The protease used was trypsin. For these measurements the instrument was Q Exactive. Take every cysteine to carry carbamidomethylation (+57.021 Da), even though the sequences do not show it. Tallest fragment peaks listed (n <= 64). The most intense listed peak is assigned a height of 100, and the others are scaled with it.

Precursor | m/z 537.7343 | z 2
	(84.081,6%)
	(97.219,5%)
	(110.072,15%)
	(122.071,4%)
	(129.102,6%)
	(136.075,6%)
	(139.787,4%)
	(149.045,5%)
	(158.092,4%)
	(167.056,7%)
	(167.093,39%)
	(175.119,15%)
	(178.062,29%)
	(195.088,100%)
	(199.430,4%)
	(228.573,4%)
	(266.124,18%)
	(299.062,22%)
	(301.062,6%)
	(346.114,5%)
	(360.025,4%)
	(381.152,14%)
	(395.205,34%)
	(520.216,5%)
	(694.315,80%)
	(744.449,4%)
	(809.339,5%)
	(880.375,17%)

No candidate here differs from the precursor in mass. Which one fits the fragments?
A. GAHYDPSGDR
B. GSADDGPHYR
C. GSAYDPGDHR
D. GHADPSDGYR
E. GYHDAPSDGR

GHADPSDGYR, candidate D. Matched fragment ions of the b and y series: 3 for A, 1 for B, 1 for C, 8 for D and 1 for E.

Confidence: 99%
Annotation: 175.119: y_1 +R, 395.205: y_3 +GY, 694.315: y_6 +PSD, 809.339: y_7 +D, 880.375: y_8 +A, 195.088: b_2 +GH, 266.124: b_3 +A, 381.152: b_4 +D, 158.092: y_1-NH3, 167.093: a_2, 110.072: immonium H, 136.075: immonium Y